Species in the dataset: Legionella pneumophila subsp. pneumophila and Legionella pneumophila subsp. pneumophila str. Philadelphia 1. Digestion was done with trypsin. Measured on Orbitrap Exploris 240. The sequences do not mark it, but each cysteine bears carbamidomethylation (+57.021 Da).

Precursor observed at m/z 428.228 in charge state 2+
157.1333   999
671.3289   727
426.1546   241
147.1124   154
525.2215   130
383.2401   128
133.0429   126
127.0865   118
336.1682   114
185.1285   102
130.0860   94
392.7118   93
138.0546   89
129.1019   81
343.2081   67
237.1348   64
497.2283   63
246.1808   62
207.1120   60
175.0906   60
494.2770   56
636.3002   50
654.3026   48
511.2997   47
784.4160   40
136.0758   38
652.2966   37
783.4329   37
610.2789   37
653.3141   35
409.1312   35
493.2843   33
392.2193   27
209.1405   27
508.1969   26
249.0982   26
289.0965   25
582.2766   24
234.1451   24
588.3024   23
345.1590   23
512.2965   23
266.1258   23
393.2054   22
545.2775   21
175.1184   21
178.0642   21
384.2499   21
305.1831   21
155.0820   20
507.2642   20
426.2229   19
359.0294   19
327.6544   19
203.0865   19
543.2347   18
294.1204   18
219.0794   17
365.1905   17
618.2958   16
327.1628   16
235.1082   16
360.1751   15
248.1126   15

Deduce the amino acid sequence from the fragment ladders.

A precursor at m/z 428.228 with charge 2+ means a neutral mass of 854.441 Da.

y series, read from the C-terminus, starting from water plus a proton (19.018):
y1 147.1124: +128.0946 = K
y2 246.1808: +99.0684 = V
y3 383.2401: +137.0593 = H
y4 511.2997: +128.0596 = Q
y5 671.3289: +160.0292 = C(+57.02)
y6 784.4160: +113.0871 = L/I
The gap from the last y ion to the whole peptide (MH+) is 71.03, which corresponds to A

b series read N-terminus first; origin at a proton (1.007):
b2 185.1285: +184.1212 = a gap that could be A + L/I
b3 345.1590: +160.0305 = C(+57.02)
b5 610.2789: +265.1199 = a gap that could be H + Q
The gap from the last b ion to the whole peptide (MH+, less water) is 227.16, which corresponds to a gap that could be K + V

The peptide AICQHVK is the match, with a theoretical mass of 854.443 Da. The masses do not tell L from I, so that choice is not read from the ladders.

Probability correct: 99%
Interpreted peaks: {"129.1019": "y1-H2O", "130.0860": "y1-NH3", "133.0429": "immonium C(cam)", "147.1124": "y1", "157.1333": "a2", "185.1285": "b2", "209.1405": "int(HV-CO)", "237.1348": "int(HV)", "246.1808": "y2", "266.1258": "int(QH)", "289.0965": "int(CQ)", "327.6544": "y5-NH3 2+", "336.1682": "y5 2+", "345.1590": "b3", "365.1905": "int(QHV)", "383.2401": "y3", "392.7118": "y6 2+", "426.1546": "int(CQH)", "493.2843": "y4-H2O", "494.2770": "y4-NH3", "511.2997": "y4", "525.2215": "int(CQHV)", "610.2789": "b5", "654.3026": "y5-NH3", "671.3289": "y5", "784.4160": "y6"}